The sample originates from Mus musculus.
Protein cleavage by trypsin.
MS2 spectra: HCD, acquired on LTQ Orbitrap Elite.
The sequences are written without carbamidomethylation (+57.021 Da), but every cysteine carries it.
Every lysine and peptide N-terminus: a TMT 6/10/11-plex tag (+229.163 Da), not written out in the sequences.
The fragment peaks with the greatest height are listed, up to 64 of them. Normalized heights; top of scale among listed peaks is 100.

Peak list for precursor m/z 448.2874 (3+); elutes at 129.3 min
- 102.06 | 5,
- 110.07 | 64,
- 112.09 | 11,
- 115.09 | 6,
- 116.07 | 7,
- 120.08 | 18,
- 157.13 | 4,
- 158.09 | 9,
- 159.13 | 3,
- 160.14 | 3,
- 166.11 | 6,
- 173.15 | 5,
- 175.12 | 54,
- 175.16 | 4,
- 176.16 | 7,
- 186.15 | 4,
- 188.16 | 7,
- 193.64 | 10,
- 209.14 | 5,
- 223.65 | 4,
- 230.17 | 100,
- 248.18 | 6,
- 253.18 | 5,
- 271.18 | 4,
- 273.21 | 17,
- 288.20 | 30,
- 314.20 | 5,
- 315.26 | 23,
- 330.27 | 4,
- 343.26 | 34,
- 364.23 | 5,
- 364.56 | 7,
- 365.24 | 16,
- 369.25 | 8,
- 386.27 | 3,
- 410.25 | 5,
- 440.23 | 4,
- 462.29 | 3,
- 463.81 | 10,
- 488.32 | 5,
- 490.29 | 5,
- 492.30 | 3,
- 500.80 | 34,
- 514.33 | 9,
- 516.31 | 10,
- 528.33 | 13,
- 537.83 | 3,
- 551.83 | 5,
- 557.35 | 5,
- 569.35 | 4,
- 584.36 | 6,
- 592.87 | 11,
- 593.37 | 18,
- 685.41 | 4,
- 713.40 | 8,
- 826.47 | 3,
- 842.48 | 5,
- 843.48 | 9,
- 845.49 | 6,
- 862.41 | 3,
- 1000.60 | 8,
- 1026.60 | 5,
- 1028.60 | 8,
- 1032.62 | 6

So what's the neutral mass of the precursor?
Evaluating 3 × (m/z − 1.00728) gives 1341.840 Da.

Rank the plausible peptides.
{"IPEKELR": "98%"}

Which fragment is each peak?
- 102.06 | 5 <imm(E)>,
- 110.07 | 64 <n/a>,
- 112.09 | 11 <imm(R-17)>,
- 115.09 | 6 <n/a>,
- 116.07 | 7 <n/a>,
- 120.08 | 18 <n/a>,
- 157.13 | 4 <n/a>,
- 158.09 | 9 <y1-17>,
- 159.13 | 3 <n/a>,
- 160.14 | 3 <n/a>,
- 166.11 | 6 <n/a>,
- 173.15 | 5 <n/a>,
- 175.12 | 54 <y1>,
- 175.16 | 4 <n/a>,
- 176.16 | 7 <n/a>,
- 186.15 | 4 <n/a>,
- 188.16 | 7 <n/a>,
- 193.64 | 10 <n/a>,
- 209.14 | 5 <n/a>,
- 223.65 | 4 <n/a>,
- 230.17 | 100 <whole tag>,
- 248.18 | 6 <n/a>,
- 253.18 | 5 <n/a>,
- 271.18 | 4 <y2-17>,
- 273.21 | 17 <n/a>,
- 288.20 | 30 <y2>,
- 314.20 | 5 <n/a>,
- 315.26 | 23 <a1>,
- 330.27 | 4 <n/a>,
- 343.26 | 34 <b1>,
- 364.23 | 5 <n/a>,
- 364.56 | 7 <n/a>,
- 365.24 | 16 <n/a>,
- 369.25 | 8 <n/a>,
- 386.27 | 3 <n/a>,
- 410.25 | 5 <n/a>,
- 440.23 | 4 <n/a>,
- 462.29 | 3 <n/a>,
- 463.81 | 10 <b4^2>,
- 488.32 | 5 <n/a>,
- 490.29 | 5 <n/a>,
- 492.30 | 3 <y6-17^2>,
- 500.80 | 34 <y6^2>,
- 514.33 | 9 <n/a>,
- 516.31 | 10 <n/a>,
- 528.33 | 13 <b5^2>,
- 537.83 | 3 <n/a>,
- 551.83 | 5 <n/a>,
- 557.35 | 5 <n/a>,
- 569.35 | 4 <b3>,
- 584.36 | 6 <int. PEK>,
- 592.87 | 11 <n/a>,
- 593.37 | 18 <n/a>,
- 685.41 | 4 <n/a>,
- 713.40 | 8 <int. PEKE>,
- 826.47 | 3 <n/a>,
- 842.48 | 5 <n/a>,
- 843.48 | 9 <n/a>,
- 845.49 | 6 <n/a>,
- 862.41 | 3 <n/a>,
- 1000.60 | 8 <y6>,
- 1026.60 | 5 <n/a>,
- 1028.60 | 8 <n/a>,
- 1032.62 | 6 <n/a>

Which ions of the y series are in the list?
y1, y2 and y6.

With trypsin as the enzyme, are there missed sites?
The missed-cleavage count is 1, with no cut after K4.

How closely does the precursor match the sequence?
m/z (calc) = 448.2868; error = +1.3 ppm.

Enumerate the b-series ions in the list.
b1, b3, b4 and b5.